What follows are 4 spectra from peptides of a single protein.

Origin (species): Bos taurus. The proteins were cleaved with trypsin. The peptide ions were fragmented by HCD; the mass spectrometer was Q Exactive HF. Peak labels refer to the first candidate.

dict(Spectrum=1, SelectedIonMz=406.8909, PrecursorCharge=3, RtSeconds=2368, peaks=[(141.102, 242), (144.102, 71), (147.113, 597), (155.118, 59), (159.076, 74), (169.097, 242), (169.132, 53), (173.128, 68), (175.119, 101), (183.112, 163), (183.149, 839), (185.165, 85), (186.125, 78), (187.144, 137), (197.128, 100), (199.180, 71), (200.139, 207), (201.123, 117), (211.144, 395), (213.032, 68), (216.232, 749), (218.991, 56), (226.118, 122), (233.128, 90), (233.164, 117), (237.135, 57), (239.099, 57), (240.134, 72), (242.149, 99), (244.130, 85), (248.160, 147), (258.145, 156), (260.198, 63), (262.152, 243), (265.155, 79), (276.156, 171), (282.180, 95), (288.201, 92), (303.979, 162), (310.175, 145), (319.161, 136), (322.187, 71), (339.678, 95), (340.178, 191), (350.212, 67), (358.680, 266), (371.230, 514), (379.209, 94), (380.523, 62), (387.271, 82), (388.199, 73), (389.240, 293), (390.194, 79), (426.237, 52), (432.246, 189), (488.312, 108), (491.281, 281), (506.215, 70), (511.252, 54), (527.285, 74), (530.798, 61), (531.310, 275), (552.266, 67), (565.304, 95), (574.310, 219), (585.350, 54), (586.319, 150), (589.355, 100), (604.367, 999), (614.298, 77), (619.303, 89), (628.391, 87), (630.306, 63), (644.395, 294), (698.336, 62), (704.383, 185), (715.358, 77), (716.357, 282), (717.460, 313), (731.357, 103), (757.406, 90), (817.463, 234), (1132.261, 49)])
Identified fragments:
147.113 → y1 +K
276.156 → y2 +E
389.240 → y3 +L
488.312 → y4 +V
589.355 → y5 +T
704.383 → y6 +D
817.463 → y7 +L
530.798 → y9++ +DK
574.310 → y10++ +S
159.076 → b2 +AS
258.145 → b5++ +DKL
630.306 → b6 +D
731.357 → b7 +T
371.230 → y3-H2O
565.304 → y10-H2O++
Candidate sequences:
#1 ASDKLDTVLEK: 99%

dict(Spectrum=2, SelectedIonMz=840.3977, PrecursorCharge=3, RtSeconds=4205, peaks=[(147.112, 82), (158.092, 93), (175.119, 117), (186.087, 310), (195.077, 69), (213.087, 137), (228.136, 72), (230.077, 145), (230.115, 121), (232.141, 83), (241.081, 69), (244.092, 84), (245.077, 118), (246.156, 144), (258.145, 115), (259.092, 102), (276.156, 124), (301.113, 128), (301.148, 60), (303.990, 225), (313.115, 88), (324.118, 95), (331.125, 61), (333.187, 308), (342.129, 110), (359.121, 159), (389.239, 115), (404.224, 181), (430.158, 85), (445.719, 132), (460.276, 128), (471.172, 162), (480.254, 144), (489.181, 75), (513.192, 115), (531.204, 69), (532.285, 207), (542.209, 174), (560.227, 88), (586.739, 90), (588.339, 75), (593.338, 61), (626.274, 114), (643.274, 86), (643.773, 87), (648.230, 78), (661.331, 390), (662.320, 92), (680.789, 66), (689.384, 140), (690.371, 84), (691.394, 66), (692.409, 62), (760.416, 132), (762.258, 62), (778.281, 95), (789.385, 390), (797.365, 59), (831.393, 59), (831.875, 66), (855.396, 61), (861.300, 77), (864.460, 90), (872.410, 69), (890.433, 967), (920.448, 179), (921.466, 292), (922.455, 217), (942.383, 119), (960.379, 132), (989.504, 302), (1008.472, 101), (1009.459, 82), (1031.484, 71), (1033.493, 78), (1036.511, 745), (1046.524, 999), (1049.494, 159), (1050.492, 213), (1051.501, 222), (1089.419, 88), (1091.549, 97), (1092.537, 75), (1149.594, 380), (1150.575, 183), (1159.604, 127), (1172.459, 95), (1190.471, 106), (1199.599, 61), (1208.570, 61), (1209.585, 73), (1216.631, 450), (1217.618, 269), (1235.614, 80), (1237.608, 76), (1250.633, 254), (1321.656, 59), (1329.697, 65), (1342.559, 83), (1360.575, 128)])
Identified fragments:
175.119 → y1 +R
246.156 → y2 +A
333.187 → y3 +S
404.224 → y4 +A
532.285 → y5 +Q
661.331 → y6 +E
789.385 → y7 +Q
890.433 → y8 +T
445.719 → y8++
989.504 → y9 +V
1046.524 → y10 +G
1159.604 → y11 +L
1216.631 → y12 +G
1329.697 → y13 +L
489.181 → b4
560.227 → b5 +A
861.300 → b8 +GDE
960.379 → b9 +V
1089.419 → b10 +E
1190.471 → b11 +T
1360.575 → b13 +LG
158.092 → y1-NH3
872.410 → y8-H2O
1199.599 → y12-NH3
213.087 → b2-H2O
342.129 → b3-H2O
471.172 → b4-H2O
542.209 → b5-H2O
942.383 → b9-H2O
1172.459 → b11-H2O
1342.559 → b13-H2O
228.136 → int GLG
230.115 → int TQ
241.081 → int EE-H2O
244.092 → int AGD
245.077 → int DE
258.145 → int GVT
259.092 → int EE
Candidate sequences:
#1 ETEEAGDEVETLGLGVTQEQASAR: 99%

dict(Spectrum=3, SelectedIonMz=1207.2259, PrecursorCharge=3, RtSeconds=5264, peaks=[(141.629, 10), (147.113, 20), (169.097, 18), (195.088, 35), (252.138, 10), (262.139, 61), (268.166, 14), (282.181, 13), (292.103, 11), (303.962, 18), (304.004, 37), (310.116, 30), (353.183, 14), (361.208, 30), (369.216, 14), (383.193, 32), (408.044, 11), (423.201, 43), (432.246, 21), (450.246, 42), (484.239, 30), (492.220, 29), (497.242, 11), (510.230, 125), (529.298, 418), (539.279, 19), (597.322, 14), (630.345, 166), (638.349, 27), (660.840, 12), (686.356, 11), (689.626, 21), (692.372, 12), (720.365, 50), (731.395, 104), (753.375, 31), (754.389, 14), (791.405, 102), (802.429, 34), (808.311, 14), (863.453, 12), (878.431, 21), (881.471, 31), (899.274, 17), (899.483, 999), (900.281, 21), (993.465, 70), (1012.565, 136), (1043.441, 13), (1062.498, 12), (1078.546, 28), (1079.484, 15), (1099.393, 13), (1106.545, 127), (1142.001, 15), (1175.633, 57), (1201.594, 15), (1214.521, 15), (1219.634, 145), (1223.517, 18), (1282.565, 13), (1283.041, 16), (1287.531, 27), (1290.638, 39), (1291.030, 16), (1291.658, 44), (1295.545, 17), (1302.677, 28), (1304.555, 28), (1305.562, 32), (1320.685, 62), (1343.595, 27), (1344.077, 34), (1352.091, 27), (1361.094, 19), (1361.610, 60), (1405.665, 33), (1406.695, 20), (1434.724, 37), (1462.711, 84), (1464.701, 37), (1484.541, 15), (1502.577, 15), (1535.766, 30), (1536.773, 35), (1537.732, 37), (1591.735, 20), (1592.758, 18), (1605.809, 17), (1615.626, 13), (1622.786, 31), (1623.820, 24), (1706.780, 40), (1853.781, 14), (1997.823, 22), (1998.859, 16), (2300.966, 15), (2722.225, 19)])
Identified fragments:
147.113 → y1 +K
262.139 → y2 +D
361.208 → y3 +V
432.246 → y4 +A
529.298 → y5 +P
630.345 → y6 +T
731.395 → y7 +T
802.429 → y8 +A
899.483 → y9 +P
450.246 → y9++
1012.565 → y10 +L
1175.633 → y11 +Y
1405.665 → y13 +DD
1462.711 → y14 +G
1591.735 → y15 +E
1706.780 → y16 +D
195.088 → b2 +GH
310.116 → b3 +D
423.201 → b4 +L
510.230 → b5 +S
720.365 → b7 +PL
791.405 → b8 +A
878.431 → b9 +S
993.465 → b10 +D
497.242 → b10++
1106.545 → b11 +I
1219.634 → b12 +L
1320.685 → b13 +T
660.840 → b13++
1434.724 → b14 +N
1535.766 → b15 +T
1622.786 → b16 +S
1079.484 → b21++
1304.555 → b25++
1361.094 → b26++ +L
881.471 → y9-H2O
1142.001 → y22-NH3++
292.103 → b3-H2O
492.220 → b5-H2O
1302.677 → b13-H2O
1214.521 → b24-NH3++
1295.545 → b25-H2O++
1352.091 → b26-H2O++
692.372 → a7
1078.546 → a11
169.097 → int PA
268.166 → int PAV
282.181 → int PLA
369.216 → int SPLA
383.193 → int PAVD
484.239 → int PLASD
539.279 → int PATTPA
597.322 → int PLASDI
1536.773 → b15 isotope
Candidate sequences:
#1 GHDLSPLASDILTNTSGSM(ox)DEGDDYLPATTPAVDK: 99%

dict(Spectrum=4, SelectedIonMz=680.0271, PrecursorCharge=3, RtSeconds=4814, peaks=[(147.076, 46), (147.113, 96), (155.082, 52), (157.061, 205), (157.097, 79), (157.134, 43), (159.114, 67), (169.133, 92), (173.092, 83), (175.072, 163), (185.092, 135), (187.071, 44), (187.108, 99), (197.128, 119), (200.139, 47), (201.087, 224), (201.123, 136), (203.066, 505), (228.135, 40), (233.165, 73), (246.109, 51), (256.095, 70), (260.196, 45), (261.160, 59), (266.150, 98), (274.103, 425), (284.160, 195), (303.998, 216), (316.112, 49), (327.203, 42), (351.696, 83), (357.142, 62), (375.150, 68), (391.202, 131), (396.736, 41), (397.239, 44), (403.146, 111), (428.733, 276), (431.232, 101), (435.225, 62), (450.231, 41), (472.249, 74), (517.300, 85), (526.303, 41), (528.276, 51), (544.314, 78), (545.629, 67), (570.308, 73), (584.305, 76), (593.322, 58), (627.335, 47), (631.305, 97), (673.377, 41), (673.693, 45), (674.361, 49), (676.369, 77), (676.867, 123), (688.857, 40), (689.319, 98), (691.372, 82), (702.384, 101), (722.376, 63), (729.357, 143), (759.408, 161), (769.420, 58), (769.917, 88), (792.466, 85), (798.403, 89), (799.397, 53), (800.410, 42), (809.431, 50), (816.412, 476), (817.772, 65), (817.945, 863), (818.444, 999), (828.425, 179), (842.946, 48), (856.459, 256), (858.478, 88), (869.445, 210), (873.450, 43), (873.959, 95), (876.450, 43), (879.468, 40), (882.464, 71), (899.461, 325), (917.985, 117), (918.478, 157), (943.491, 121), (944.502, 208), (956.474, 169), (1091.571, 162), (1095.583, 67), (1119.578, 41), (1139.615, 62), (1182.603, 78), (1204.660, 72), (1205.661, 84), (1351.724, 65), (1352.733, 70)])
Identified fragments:
147.113 → y1 +K
391.202 → y3 +PM(ox)
702.384 → y6 +PLT
351.696 → y6++
759.408 → y7 +G
856.459 → y8 +P
428.733 → y8++
943.491 → y9 +S
472.249 → y9++
1139.615 → y11 +PV
570.308 → y11++
729.357 → b6
828.425 → b7 +V
899.461 → b8 +A
450.231 → b8++
1095.583 → b10 +PV
327.203 → y3-CH4SO
792.466 → y8-CH4SO
396.736 → y8-CH4SO++
Candidate sequences:
#1 KDEWGLVAPVSPGPLTPM(ox)K: 99%

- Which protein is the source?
  Microtubule-associated protein (MAP2, F1MEW3).